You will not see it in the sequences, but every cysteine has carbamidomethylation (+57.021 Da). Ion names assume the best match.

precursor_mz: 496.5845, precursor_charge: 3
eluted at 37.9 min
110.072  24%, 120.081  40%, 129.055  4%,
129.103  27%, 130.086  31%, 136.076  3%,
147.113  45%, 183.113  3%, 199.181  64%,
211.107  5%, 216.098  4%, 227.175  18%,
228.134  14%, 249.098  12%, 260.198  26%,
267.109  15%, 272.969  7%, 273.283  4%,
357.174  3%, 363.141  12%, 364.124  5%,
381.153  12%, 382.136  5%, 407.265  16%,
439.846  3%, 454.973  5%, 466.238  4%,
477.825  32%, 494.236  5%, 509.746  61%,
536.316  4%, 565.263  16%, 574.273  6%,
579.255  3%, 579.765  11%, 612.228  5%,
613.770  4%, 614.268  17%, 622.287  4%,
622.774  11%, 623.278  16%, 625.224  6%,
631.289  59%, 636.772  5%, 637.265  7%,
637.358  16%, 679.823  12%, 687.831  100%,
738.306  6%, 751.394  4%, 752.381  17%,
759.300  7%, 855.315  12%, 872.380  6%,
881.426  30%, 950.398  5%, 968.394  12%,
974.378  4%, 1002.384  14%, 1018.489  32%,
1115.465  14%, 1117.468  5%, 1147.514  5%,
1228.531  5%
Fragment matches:
- y1, 147.113
- y2, 260.198
- y3, 407.265
- y4, 536.316
- y5, 637.358
- y6, 752.381
- y7, 881.426
- y8, 1018.489
- y8^2, 509.746
- y9, 1147.514
- y9^2, 574.273
- y10^2, 631.289
- y11^2, 687.831
- b2, 227.175
- y1-H2O, 129.103
- y1-NH3, 130.086
- y9-H2O^2, 565.263
- y10-H2O^2, 622.287
- y10-NH3^2, 622.774
- a2, 199.181
- int. LN, 228.134
- int. EH-H2O, 249.098
- int. EH, 267.109
- int. LNE, 357.174
- int. NEH-H2O, 363.141
- int. HED-H2O, 364.124
- int. NEH, 381.153
- int. HED, 382.136
- int. LNEH, 494.236
- imm H, 110.072
- imm F, 120.081
- y10-NH3^2 iso1, 623.278
Best hit: ILNEHEDTEFLK - near certain
Modifications: none
Elemental formula: C66H102N16O23
Calculated monoisotopic mass: 1486.7304 Da
Precursor mass error: +0.9 ppm
Explained intensity: 76%
Protein's organism: Homo sapiens
Neutral mass: 1486.732 Da
Residues the ladder does not order: none

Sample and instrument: The specimen is from Homo sapiens. Peptides were fragmented with HCD.